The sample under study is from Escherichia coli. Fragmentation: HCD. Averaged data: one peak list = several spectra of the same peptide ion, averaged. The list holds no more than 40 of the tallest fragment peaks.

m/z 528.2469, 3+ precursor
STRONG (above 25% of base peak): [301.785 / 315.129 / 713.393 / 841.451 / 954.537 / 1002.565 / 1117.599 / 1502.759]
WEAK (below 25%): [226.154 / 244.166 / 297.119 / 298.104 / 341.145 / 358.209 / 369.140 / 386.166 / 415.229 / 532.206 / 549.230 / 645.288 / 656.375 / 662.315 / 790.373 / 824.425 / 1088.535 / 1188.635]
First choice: ANEAY[+79.9663]LQGQLGNPK
Confidence: 99%
Mods: phosphorylation on Y5 | Elemental formula: C65H104N19O25P | Calculated monoisotopic mass: 1581.7188 Da | Bond coverage: 9 of 13
Peaks accounted for: 226.154 y2-H2O | 244.166 y2 | 297.119 b3-H2O | 298.104 b3-NH3 | 315.129 b3 | 358.209 y3 | 369.140 b4-NH3 | 386.166 b4 | 415.229 y4 | 656.375 y6 | 713.393 y7 | 824.425 y8-NH3 | 841.451 y8 | 954.537 y9